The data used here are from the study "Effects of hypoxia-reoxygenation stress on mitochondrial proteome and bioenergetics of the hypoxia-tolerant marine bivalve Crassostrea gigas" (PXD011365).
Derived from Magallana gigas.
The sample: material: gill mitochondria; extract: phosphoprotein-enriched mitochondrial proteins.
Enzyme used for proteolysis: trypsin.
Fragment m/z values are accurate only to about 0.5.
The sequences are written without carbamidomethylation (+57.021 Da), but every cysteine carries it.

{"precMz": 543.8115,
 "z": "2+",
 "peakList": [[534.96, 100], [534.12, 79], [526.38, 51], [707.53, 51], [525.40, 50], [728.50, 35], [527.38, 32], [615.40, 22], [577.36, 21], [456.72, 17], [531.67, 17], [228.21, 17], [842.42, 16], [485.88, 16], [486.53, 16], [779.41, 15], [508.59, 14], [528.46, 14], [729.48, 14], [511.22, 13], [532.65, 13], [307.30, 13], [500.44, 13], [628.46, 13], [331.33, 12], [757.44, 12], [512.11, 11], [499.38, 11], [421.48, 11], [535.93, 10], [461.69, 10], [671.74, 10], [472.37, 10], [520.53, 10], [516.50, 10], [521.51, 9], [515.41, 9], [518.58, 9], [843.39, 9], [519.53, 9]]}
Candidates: {"SSAILEKPNK": "99%"}
PTMs: none | Calculated monoisotopic mass: 1085.6081 Da | Matched intensity: 27% | Neutral mass: 1085.608 Da | Stretches of unproven order: S2-A3, E6-K10
Assigned peaks: 228.21 [b3-H2O+], 331.33 [a4+], 421.48 [y7++], 472.37 [b5+], 500.44 [y9++], 534.96 [precursor-H2O++], 615.40 [y5+], 728.50 [y6+]